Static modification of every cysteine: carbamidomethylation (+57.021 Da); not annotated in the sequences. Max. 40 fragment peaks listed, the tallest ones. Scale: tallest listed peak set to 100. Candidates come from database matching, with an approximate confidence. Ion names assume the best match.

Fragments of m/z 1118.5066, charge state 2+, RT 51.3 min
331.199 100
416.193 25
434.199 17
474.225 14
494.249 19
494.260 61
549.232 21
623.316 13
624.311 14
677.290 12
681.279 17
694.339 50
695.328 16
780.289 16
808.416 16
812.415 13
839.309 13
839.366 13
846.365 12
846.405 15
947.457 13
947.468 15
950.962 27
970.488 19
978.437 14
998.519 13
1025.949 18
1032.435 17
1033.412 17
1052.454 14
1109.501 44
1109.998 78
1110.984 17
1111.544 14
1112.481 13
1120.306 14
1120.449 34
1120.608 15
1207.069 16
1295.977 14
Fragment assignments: y3 (331.199); b4-H2O (416.193); b4 (434.199); y4 (494.260); b5 (549.232); y6 (694.339); y8 (970.488); y18(2+) (1025.949); b10-H2O (1032.435); b10-NH3 (1033.412); y19-H2O(2+) (1052.454); p-H2O(2+) (1109.501); p-NH3(2+) (1109.998); b11-NH3 (1120.449)
Ranked matches:
1. NATFDDDGTLSEYLAEYPSK (90%)
Chemical formula: C98H142N22O38 | Theoretical neutral mass: 2234.9855 Da | Backbone bonds with an ion: 7 of 19 | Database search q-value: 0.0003 | Neutral mass: 2234.999 Da

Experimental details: The sample originates from Candidatus Lokiarchaeum ossiferum. Recorded for this sample: material: formaldehyde-crosslinked cell lysate; treatment: anti-Lokiactin antibody pull-down; extract: immunoprecipitation, on-bead digest. Digestion enzyme: trypsin. Mass spectrometer: timsTOF HT.